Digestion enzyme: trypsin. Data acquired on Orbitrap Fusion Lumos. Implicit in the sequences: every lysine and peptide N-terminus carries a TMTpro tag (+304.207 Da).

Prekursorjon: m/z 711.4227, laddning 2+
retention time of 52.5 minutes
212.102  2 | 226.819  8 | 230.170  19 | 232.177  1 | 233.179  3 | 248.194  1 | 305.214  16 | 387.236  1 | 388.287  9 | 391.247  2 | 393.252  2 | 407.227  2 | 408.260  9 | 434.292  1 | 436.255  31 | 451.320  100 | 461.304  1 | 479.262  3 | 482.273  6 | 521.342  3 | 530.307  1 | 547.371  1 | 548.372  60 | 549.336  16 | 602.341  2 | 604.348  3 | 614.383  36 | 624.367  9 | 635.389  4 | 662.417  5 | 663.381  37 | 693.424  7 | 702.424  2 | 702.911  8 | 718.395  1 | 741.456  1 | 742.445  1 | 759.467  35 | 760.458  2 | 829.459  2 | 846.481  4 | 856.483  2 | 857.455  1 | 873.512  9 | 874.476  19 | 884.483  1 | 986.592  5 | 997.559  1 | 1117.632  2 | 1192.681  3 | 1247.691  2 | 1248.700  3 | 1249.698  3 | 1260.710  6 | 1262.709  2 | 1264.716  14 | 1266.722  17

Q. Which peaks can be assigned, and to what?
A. y_1 = 451.320 | y_2 = 548.372 | y_3 = 662.417 | y_4 = 759.467 | y_5 = 873.512 | y_6 = 986.592 | b_1 = 436.255 | b_2 = 549.336 | b_3 = 663.381 | b_5 = 874.476 | y_1-NH3 = 434.292 | y_4-H2O = 741.456 | y_4-NH3 = 742.445 | b_5-NH3 = 857.455 | a_1 = 408.260 | a_2 = 521.342 | a_3 = 635.389 | a_5 = 846.481 | prec-H2O^2 = 702.424 | prec-NH3^2 = 702.911 | NP internal = 212.102 | whole tag = 305.214

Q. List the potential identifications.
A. MINPNPK [99%]